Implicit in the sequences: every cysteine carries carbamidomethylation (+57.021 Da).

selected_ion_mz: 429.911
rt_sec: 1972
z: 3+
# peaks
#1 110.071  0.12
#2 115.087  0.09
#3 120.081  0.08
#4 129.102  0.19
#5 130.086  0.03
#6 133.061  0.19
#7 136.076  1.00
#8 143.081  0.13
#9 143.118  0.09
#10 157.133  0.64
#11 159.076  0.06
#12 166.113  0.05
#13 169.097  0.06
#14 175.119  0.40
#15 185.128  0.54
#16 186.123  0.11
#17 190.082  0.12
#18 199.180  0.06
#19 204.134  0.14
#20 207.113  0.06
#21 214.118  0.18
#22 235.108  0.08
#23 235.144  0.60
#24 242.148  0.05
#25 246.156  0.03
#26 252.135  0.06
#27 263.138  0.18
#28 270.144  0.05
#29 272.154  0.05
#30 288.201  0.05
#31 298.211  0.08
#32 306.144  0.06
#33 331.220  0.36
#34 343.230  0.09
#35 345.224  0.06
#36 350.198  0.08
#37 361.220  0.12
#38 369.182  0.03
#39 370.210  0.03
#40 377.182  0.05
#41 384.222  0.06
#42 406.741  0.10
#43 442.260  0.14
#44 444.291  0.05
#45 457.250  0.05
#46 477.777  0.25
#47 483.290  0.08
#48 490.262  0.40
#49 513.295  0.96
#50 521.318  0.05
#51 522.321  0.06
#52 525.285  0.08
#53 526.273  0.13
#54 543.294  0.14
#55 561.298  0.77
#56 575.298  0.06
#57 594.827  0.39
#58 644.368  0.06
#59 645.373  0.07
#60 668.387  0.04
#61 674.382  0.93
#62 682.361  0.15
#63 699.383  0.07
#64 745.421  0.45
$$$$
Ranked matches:
1. VYAAAIGVPDRR: 0.99
Monoisotopic mass: 1286.7095 Da; Bond coverage: 9 of 11; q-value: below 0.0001; Taxon: Amycolatopsis mediterranei; Measured neutral mass: 1286.711 Da; Residues whose order the peaks leave open: G7-V8, P9-D10
Fragment assignments: 115.087 internal AA-28 | 136.076 Imm-Y | 143.081 internal AA | 157.133 internal AI-28 | 166.113 y2(2+) | 175.119 y1 | 185.128 internal AI | 207.113 internal YA-28 | 214.118 internal AAA | 235.108 internal YA | 235.144 a2 | 242.148 internal AIG | 263.138 b2 | 272.154 y4(2+) | 306.144 internal YAA | 331.220 y2 | 350.198 y6(2+) | 377.182 internal YAAA | 406.741 y7(2+) | 442.260 y8(2+) | 477.777 y9(2+) | 513.295 y10(2+) | 525.285 y4-18 | 526.273 y4-17 | 543.294 y4 | 594.827 y11(2+) | 682.361 y6-17 | 699.383 y6 | 745.421 b8

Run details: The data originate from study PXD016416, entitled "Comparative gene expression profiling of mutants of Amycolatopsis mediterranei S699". Origin (species): Amycolatopsis mediterranei S699. Cells lysed in SDS/DTT buffer with heat-freeze cycles and bead beating, acetone/TCA precipitation, trypsin digestion (in-solution or in-gel), nanoLC C18 reversed-phase with data-dependent MS/MS on an Orbitrap. Sample details: material: cells. The sample was digested using trypsin. The peptides were measured on Q Exactive.